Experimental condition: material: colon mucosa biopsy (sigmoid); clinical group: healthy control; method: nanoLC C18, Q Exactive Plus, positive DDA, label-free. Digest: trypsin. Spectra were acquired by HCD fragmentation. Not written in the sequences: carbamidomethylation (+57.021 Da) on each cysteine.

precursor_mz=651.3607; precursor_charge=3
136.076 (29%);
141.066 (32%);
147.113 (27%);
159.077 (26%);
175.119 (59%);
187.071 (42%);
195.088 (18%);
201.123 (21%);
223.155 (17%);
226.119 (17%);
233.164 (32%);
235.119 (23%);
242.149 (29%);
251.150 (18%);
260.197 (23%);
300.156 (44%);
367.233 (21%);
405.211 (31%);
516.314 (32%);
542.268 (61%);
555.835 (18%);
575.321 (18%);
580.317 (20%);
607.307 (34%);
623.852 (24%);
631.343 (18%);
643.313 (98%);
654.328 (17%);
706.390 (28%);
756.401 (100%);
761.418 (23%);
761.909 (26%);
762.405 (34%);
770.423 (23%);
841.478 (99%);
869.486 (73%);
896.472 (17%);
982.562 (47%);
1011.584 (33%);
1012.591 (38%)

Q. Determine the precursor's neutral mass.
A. 1951.060 Da, which is the difference m/z − 1.00728 multiplied by 3.

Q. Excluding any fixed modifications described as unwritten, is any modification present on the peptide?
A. None to report.

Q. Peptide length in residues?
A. Length: 16 residues.

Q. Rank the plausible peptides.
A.
* EGLIQWDKLLLTHTER (prob. 99%)

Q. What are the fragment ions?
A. [(175.119, "y1"), (405.211, "y3"), (542.268, "y4"), (643.313, "y5"), (756.401, "y6"), (869.486, "y7"), (982.562, "y8"), (555.835, "y9^2"), (706.390, "y11^2"), (770.423, "y12^2"), (187.071, "b2"), (300.156, "b3"), (761.418, "y12-18^2"), (761.909, "y12-17^2"), (159.077, "a2"), (242.149, "int(IQ)"), (762.405, "y12-17^2 iso1")]

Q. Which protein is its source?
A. Cell surface A33 antigen (GPA33, Q99795), residues 53 to 68.

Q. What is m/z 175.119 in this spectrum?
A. m/z: 175.119 | Ion: y1 | Description: the last residue (R), charge 1+

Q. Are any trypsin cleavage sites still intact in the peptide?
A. After K8; 1 in total.